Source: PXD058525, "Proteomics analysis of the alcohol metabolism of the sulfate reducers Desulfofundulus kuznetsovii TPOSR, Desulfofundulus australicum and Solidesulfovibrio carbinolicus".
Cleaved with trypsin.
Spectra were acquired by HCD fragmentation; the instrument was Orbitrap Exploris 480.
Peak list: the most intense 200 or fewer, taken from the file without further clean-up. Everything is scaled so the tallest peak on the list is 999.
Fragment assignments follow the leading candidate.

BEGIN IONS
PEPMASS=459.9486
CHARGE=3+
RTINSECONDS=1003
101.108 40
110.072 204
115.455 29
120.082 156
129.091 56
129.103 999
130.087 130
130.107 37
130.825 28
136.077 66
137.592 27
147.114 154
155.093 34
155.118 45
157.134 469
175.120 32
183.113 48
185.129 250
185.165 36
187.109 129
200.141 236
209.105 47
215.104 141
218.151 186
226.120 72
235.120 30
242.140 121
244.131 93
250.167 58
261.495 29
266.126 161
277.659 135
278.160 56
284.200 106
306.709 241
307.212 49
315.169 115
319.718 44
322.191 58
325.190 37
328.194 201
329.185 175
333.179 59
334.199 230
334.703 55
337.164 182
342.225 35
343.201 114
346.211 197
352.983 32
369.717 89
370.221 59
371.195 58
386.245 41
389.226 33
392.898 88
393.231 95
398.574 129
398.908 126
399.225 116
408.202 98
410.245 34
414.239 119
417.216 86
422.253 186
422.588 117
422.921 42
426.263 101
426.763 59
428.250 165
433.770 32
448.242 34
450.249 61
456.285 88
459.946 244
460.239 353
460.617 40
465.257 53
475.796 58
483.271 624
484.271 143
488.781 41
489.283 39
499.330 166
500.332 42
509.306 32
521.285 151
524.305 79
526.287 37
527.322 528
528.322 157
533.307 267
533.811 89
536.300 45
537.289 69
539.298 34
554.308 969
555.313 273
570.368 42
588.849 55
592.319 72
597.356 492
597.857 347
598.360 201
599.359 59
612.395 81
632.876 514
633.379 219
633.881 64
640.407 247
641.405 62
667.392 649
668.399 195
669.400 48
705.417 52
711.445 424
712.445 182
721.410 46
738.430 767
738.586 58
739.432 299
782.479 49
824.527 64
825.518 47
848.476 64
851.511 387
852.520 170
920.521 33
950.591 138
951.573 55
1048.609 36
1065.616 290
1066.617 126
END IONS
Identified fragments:
imm(K): 101.108
imm(H): 110.072
y1-H2O: 129.103
y1-NH3: 130.087
y1-H2O 13C: 130.107
y1: 147.114
a2: 157.134
b2: 185.129
DV-CO internal: 187.109
y2-H2O: 200.141
AH internal: 209.105
DV internal: 215.104
y2: 218.151
y4^2: 242.140
KD internal: 244.131
HQ internal: 266.126
y5^2: 277.659
y5^2 13C: 278.160
VLA internal: 284.200
AKD internal: 315.169
LAH internal: 322.191
y3-NH3: 329.185
y6^2: 334.199
y6^2 13C: 334.703
AHQ internal: 337.164
KDV internal: 343.201
y3: 346.211
y7^2: 369.717
y7^2 13C: 370.221
y11^3: 398.574
y11^3 13C: 398.908
DVLA internal: 399.225
AHQA internal: 408.202
b4-H2O: 410.245
AKDV internal: 414.239
y12^3: 422.253
y12^3 13C: 422.588
y12^3 13C2: 422.921
y8^2: 426.263
y8^2 13C: 426.763
b4: 428.250
LAHQ internal: 450.249
KDVL internal: 456.285
precursor^3: 459.946
y4-H2O: 465.257
y9^2: 475.796
y4: 483.271
y4 13C: 484.271
a5: 499.330
a5 13C: 500.332
b5-H2O: 509.306
y10-H2O^2: 524.305
b5: 527.322
b5 13C: 528.322
y10^2: 533.307
y10^2 13C: 533.811
y5-NH3: 537.289
y5: 554.308
y5 13C: 555.313
y11-NH3^2: 588.849
y11^2: 597.356
y11^2 13C: 597.857
y11^2 13C2: 598.360
y12^2: 632.876
y12^2 13C: 633.379
y12^2 13C2: 633.881
b6: 640.407
b6 13C: 641.405
y6: 667.392
y6 13C: 668.399
y6 13C2: 669.400
b7: 711.445
b7 13C: 712.445
y7-NH3: 721.410
y7: 738.430
y7 13C: 739.432
b8: 824.527
y8: 851.511
y8 13C: 852.520
y9: 950.591
y10: 1065.616
y10 13C: 1066.617
Call: IAKDVLALAHQAK
Posterior probability: 0.99
Modified residues: none | Elemental formula: C62H108N18O17 | Precursor mass error: +7.2 ppm | Backbone bonds with an ion: 12 of 12 | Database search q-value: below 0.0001 | Source protein: Chemotaxis protein (C3Y92_13255, A0A4P6HLV4) | Residues whose order the peaks leave open: none